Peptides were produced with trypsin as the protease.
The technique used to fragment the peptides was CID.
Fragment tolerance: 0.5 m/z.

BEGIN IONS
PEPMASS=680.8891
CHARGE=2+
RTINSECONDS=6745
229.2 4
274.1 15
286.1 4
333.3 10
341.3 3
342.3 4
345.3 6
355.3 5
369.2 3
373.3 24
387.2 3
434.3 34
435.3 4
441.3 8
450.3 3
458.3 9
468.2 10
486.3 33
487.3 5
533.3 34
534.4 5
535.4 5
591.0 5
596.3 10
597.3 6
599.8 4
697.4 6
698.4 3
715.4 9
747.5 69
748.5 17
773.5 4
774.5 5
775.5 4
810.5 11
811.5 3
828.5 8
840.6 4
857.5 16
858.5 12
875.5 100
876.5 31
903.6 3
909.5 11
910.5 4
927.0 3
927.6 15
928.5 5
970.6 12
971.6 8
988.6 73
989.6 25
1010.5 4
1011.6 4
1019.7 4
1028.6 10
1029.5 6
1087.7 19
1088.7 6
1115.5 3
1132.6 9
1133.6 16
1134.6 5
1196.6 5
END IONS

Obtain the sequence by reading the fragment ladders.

The precursor ion at m/z 680.8891 carries charge 2+, so its neutral mass is 1359.764 Da.

y ions in order from the C-terminus, measured from water plus a proton (19.018):
y? 333.3: +314.3 = a gap (could be K/Q + W, in either order)
y? 434.3: +101.0 = T
y? 533.3: +99.0 = V
y? 747.5: +214.2 = a gap (could be D + V, or L/I + T, in either order)
y? 875.5: +128.0 = K/Q
y? 988.6: +113.1 = L/I
y? 1087.7: +99.1 = V
The whole peptide (MH+) lies 273.1 above the last y ion, matching a gap (could be C(+57.02) + L/I, or S + W, in either order)

Series: b; read from: N-terminus; start: a proton (1.007):
b? 274.1: +273.1 = a gap (could be C(+57.02) + L/I, or S + W, in either order)
b? 373.3: +99.2 = V
b? 486.3: +113.0 = L/I
b? 715.4: +229.1 = a gap (could be D + N, or K/Q + T, in either order)
b? 828.5: +113.1 = L/I
b? 927.6: +99.1 = V
b? 1028.6: +101.0 = T
b? 1115.5: +86.9 = S
Mass difference, last b ion to MH+ minus H2O: 227.3 = a gap (could be A + R, or K/Q + V, or L/I + N, in either order)

The complement of y 747.5 lies 101.1 from b 715.4: T

Reading, N- to C-terminus: [273.1 Da]VL(K/Q)TLVTS[227.3 Da] (unresolved stretches are given as masses). Mass does not tell L from I, so L stands for either.

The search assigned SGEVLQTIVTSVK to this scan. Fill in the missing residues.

- SGE: calculated 273.096, observed 273.1
- VK: calculated 227.163, observed 227.3
Its calculated mass is 1359.761 Da, and the precursor gives 1359.764.

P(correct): 99%
Matched peaks:
229.2	y2-NH3
274.1	b3
333.3	y3
345.3	a4
355.3	b4-H2O
373.3	b4
434.3	y4
435.3	y4 isotope
458.3	a5
468.2	b5-H2O
486.3	b5
487.3	b5 isotope
533.3	y5
534.4	y5 isotope
596.3	b6-H2O
697.4	b7-H2O
715.4	b7
747.5	y7
748.5	y7 isotope
810.5	b8-H2O
828.5	b8
857.5	y8-H2O
875.5	y8
876.5	y8 isotope
909.5	b9-H2O
927.6	b9
928.5	b9 isotope
970.6	y9-H2O
988.6	y9
989.6	y9 isotope
1010.5	b10-H2O
1028.6	b10
1029.5	b10 isotope
1087.7	y10
1088.7	y10 isotope
1115.5	b11
1196.6	b12-H2O